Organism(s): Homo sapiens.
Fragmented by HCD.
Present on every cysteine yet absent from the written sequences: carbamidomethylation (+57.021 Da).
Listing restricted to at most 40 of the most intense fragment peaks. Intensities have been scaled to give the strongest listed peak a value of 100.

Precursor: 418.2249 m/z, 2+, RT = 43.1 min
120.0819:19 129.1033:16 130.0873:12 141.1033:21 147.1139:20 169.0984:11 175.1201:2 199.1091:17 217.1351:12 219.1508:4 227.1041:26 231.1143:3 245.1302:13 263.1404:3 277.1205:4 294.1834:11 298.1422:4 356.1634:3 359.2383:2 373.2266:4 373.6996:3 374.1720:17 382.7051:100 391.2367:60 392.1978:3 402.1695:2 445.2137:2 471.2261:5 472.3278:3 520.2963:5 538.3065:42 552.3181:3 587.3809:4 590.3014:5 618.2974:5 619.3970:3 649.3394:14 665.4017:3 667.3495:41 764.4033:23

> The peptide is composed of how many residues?
7 residues long.

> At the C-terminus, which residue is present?
Lysine (K).

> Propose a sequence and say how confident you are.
{"APEFPFK": "99%"}

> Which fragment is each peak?
* 382.7051 = y(6)^2
* 391.2367 = y(3)
* 538.3065 = y(4)
* 667.3495 = y(5)
* 227.1041 = internal PE
* 764.4033 = y(6)
* 141.1033 = a(2)
* 147.1139 = y(1)
* 120.0819 = imm. F
* 199.1091 = internal PE-28
* 374.1720 = internal PEF
* 129.1033 = y(1)-18
* 649.3394 = y(5)-18
* 245.1302 = internal FP
* 130.0873 = y(1)-17
* 217.1351 = internal FP-28
* 294.1834 = y(2)
* 169.0984 = b(2)
* 618.2974 = internal PEFPF
* 471.2261 = internal PEFP
* 520.2963 = y(4)-18
* 298.1422 = b(3)
* 277.1205 = internal EF
* 373.2266 = y(3)-18
* 373.6996 = y(6)-18^2
* 356.1634 = internal PEF-18
* 392.1978 = internal FPF
* 445.2137 = b(4)

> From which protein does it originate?
Cadherin-related family member 5 (CDHR5, Q9HBB8), residues 121 to 127.